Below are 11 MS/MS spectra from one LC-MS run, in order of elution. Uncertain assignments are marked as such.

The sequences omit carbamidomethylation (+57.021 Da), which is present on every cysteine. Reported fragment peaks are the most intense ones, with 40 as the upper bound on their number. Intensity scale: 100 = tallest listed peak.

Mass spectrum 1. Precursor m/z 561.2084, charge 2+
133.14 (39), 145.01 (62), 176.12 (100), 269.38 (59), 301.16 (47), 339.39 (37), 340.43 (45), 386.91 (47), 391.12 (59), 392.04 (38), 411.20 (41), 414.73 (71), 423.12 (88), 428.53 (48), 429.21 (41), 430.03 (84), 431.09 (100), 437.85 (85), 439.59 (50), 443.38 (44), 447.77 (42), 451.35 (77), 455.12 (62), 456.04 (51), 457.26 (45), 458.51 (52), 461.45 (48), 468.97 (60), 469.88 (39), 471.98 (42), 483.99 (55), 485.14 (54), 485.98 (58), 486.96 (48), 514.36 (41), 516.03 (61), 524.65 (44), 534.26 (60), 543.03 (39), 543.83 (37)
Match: unassigned

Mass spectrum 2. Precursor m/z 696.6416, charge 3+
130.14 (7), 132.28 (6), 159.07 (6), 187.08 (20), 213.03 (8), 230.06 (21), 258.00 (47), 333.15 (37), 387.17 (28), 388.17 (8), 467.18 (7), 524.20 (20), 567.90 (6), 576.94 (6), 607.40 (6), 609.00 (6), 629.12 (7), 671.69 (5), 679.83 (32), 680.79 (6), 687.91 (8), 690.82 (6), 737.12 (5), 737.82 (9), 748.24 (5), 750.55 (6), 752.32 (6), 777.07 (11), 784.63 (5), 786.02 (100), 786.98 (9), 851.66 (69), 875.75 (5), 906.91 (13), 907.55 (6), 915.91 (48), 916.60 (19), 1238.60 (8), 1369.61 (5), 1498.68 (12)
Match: AWEMPDGEAAEREAPDSRA (confidence 0.90)
Peak annotations: 159.07 immonium W, 230.06 a2, 258.00 b2, 333.15 y3, 387.17 b3, 388.17 b3 M+1, 524.20 y15+++, 567.90 y16+++, 679.83 y13++, 690.82 precursor-H2O+++, 737.82 y14++, 777.07 y15-H2O++, 786.02 y15++, 851.66 y16++, 906.91 y17-H2O++, 915.91 y17++

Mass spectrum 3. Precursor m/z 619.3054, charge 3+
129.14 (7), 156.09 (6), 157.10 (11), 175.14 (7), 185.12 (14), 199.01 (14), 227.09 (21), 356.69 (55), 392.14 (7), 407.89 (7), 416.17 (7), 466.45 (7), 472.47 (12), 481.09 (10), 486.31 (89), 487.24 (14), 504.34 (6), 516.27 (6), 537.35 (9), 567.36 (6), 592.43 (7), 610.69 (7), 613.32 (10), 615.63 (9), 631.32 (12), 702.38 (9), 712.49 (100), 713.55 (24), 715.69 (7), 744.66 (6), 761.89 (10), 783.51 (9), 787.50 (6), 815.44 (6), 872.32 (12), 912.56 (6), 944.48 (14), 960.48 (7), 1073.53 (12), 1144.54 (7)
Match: IASGHFMAEEAPEPTLR (confidence 0.99)
Peak annotations: 157.10 a2 or y1-H2O, 175.14 y1, 185.12 b2, 356.69 y6++, 466.45 b5, 486.31 y4, 487.24 y4 M+1, 537.35 b10++, 613.32 b6, 712.49 y6, 713.55 y6 M+1, 783.51 y7, 815.44 b8, 872.32 y16++, 912.56 y8, 944.48 b9, 1073.53 b10, 1144.54 b11

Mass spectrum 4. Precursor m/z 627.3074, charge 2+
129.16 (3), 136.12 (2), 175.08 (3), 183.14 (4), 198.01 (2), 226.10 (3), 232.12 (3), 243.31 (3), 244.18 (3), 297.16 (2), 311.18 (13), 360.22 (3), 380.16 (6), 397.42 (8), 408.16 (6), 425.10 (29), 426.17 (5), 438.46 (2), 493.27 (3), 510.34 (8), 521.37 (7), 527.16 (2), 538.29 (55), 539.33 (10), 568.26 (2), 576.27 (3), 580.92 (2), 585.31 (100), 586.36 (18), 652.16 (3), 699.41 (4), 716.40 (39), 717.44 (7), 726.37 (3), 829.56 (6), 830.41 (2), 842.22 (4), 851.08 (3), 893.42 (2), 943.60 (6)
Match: [Gln->pyro-Glu]-QAQNLMPQQGR (confidence 0.99)
Peak annotations: 175.08 y1, 183.14 b2, 232.12 y2, 311.18 b3, 360.22 y3, 408.16 b4-NH3, 425.10 b4, 426.17 b4 M+1, 510.34 a5, 521.37 b5-NH3, 538.29 b5, 539.33 b5 M+1, 568.26 y5-NH3, 585.31 y5, 586.36 y5 M+1, 699.41 y6-NH3, 716.40 y6, 717.44 y6 M+1, 829.56 y7, 830.41 y7 M+1, 943.60 y8

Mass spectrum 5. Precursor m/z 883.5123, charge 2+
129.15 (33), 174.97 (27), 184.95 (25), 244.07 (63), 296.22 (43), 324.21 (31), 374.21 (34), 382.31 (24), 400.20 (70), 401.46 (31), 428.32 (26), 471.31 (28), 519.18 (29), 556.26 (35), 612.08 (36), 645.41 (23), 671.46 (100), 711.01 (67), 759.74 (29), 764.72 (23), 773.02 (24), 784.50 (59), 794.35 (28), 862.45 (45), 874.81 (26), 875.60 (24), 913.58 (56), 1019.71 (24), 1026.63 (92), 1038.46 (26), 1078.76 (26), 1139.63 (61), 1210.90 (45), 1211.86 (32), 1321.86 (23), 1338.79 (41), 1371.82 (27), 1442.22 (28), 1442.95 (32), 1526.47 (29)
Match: IADKQAILEIPTVAQR (confidence 0.99)
Peak annotations: 174.97 y1, 374.21 y3, 428.32 b4, 556.26 b5, 671.46 y6, 784.50 y7, 874.81 precursor-H2O++, 913.58 y8, 1026.63 y9, 1078.76 b10-NH3, 1139.63 y10, 1210.90 y11, 1211.86 y11 M+1, 1321.86 y12-NH3, 1338.79 y12

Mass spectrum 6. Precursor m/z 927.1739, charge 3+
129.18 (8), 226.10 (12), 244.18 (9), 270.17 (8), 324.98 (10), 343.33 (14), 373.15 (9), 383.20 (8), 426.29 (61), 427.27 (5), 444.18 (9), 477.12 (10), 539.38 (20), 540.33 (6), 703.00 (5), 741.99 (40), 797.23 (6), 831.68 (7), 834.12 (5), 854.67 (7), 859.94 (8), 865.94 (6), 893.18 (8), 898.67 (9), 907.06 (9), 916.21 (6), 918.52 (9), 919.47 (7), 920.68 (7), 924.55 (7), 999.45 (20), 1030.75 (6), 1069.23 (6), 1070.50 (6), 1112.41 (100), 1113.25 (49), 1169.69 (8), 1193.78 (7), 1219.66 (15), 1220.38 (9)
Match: no confident match

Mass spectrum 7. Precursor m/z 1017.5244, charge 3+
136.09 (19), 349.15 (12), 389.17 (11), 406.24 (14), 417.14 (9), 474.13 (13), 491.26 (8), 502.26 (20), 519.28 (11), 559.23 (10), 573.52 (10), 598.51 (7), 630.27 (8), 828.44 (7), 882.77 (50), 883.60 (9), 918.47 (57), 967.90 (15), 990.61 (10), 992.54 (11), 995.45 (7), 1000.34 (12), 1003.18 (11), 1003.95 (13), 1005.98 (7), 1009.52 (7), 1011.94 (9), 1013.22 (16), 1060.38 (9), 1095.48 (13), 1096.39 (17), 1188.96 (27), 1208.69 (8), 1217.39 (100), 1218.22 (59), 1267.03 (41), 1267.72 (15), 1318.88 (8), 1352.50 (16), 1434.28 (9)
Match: NAYGLVGGEANAVAPGARPLSSMTPTFVFR (confidence 0.90)
Peak annotations: 136.09 immonium Y, 349.15 b3, 389.17 b4-NH3, 406.24 b4, 491.26 a5, 502.26 b5-NH3, 519.28 b5, 882.77 y16++ or y26+++, 918.47 y17++, 967.90 y18++, 1003.18 y19++, 1011.94 precursor-H2O+++, 1060.38 y20++, 1095.48 y21++, 1188.96 y23++, 1217.39 y24++, 1267.03 y25++, 1267.72 y11-H2O

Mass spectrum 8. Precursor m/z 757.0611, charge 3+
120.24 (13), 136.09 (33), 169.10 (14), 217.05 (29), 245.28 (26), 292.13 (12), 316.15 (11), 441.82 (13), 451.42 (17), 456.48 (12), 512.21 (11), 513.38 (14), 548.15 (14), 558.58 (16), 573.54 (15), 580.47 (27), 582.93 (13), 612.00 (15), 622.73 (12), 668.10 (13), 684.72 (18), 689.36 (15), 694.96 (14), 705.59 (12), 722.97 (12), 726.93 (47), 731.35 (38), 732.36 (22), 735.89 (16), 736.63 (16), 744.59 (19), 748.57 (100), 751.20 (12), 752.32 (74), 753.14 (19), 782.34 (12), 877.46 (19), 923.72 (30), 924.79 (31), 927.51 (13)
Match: IMAYFGAGTLYASPARQEPIL (confidence 0.60)
Peak annotations: 120.24 immonium F, 136.09 immonium Y, 245.28 y2 or b2, 316.15 b3, 513.38 b10++, 751.20 precursor-H2O+++, 923.72 y8

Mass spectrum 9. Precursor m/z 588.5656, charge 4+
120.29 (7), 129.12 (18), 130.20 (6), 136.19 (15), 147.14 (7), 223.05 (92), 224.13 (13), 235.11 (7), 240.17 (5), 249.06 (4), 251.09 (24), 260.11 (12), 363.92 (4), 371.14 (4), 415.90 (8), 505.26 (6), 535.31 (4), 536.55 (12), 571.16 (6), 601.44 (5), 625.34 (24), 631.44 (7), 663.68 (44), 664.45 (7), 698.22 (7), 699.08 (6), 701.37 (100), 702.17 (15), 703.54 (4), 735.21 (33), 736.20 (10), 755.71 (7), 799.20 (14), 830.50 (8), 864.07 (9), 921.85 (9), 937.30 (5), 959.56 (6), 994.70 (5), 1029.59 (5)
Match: SYLDFEKPVAELEAKLEELK (confidence 0.99)
Peak annotations: 129.12 y1-H2O, 136.19 immonium Y, 147.14 y1, 223.05 a2, 240.17 b4++, 251.09 b2, 260.11 y2, 415.90 y7++, 601.44 y10++, 625.34 y16+++, 663.68 y17+++, 701.37 y18+++, 735.21 y13++, 799.20 y14++, 830.50 y7, 937.30 y16++, 959.56 y8, 994.70 y17++

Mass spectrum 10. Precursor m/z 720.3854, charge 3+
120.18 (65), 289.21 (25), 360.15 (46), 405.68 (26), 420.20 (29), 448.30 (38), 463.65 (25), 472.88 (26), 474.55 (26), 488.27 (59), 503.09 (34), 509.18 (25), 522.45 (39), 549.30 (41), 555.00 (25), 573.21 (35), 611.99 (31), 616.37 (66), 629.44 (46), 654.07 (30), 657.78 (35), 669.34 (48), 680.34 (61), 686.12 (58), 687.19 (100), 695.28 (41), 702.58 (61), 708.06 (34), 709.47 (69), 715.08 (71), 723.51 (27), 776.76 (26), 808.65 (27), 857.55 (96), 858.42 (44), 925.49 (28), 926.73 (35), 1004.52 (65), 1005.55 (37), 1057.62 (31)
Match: AVGQGTGLGLAMVFGLAQQAGGR (confidence 0.90)
Peak annotations: 120.18 immonium F, 289.21 y3, 360.15 y4, 463.65 b11++, 488.27 y5, 616.37 y6, 669.34 y7-H2O, 680.34 b15++, 687.19 y7, 723.51 b9-H2O, 857.55 y9, 858.42 y9 M+1, 925.49 b11, 1004.52 y10, 1005.55 y10 M+1

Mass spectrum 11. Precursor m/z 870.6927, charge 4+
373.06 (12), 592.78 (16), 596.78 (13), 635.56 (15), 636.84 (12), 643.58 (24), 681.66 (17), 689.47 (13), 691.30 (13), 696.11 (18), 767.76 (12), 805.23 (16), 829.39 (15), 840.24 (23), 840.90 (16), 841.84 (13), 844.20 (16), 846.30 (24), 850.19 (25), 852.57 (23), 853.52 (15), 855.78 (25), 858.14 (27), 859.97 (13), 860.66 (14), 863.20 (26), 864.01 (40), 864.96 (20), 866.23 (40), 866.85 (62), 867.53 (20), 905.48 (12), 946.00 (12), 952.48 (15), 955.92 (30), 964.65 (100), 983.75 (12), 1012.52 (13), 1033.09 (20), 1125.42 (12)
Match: unidentified

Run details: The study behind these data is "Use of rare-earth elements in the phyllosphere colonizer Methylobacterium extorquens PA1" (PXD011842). Species sampled: Methylorubrum extorquens PA1. Experimental condition: strain: PA1; material: bacterial cells; setting: in planta (Arabidopsis thaliana phyllosphere). The digesting enzyme was trypsin. The measurements used Orbitrap Fusion as the mass spectrometer and HCD for fragmentation. Fragment m/z values are accurate only to about 0.5.